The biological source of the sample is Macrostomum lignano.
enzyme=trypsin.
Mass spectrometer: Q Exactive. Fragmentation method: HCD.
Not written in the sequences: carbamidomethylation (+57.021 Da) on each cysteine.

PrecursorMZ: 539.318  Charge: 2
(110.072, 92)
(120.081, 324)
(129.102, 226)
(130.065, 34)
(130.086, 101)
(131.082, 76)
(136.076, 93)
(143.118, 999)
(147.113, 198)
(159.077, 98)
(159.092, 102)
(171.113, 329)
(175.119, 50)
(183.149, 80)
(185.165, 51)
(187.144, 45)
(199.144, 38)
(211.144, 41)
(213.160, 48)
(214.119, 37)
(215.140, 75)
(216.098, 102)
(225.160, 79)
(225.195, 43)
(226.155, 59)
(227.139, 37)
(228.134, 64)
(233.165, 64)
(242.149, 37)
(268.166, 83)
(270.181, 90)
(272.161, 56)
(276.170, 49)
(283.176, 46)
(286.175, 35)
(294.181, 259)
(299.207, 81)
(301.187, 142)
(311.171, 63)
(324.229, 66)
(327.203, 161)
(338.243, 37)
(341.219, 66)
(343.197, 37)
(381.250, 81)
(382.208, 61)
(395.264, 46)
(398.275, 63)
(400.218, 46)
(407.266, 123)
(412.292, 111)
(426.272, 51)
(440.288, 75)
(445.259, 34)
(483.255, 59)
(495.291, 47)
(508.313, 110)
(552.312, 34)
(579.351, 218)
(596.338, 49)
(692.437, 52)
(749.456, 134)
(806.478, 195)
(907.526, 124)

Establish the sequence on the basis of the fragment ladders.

The neutral mass is 1076.621 Da for the 2+ precursor at m/z 539.318.

y ions read from the C-terminal end; the starting point is water plus a proton (19.018):
y1 147.113: +128.095 = K
y2 294.181: +147.068 = F
y3 407.266: +113.085 = L/I
y4 508.313: +101.047 = T
y5 579.351: +71.038 = A
y6 692.437: +113.086 = L/I
y7 749.456: +57.019 = G
y8 806.478: +57.022 = G
y9 907.526: +101.048 = T
Gap between the last y ion and the whole peptide (MH+): 170.10 = a gap (could be A + V, or G + L/I, in either order)

b ions read from the N-terminal end; the starting point is a proton (1.007):
b2 171.113: +170.106 = a gap (could be A + V, or G + L/I, in either order)
b3 272.161: +101.048 = T

The steps fix (170.106 Da)TGGLATLFK, where a mass stands for residues that they leave open. L = Leu or Ile.

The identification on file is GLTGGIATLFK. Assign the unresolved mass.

Gap 170.106 -> GL (170.106)
Calculated mass 1076.623 Da; observed 1076.621 Da.

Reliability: almost certain
What each peak is:
a_2 143.118
b_2 171.113
F immonium 120.081
y_2 294.181
y_1-H2O 129.102
y_5 579.351
y_1 147.113
y_8 806.478
y_7 749.456
y_9 907.526
y_3 407.266
y_4 508.313
TGG internal 216.098
y_1-NH3 130.086
TG internal 159.077
IAT-H2O internal 268.166
TG-CO internal 131.082
LT internal 215.140
GGI internal 228.134
b_4-H2O 311.171
b_3 272.161
y_6 692.437
y_2-H2O 276.170
LT-CO internal 187.144
GIA internal 242.149
GIAT internal 343.197
IAT internal 286.175
b_7-H2O 552.312
y_9-H2O^2 445.259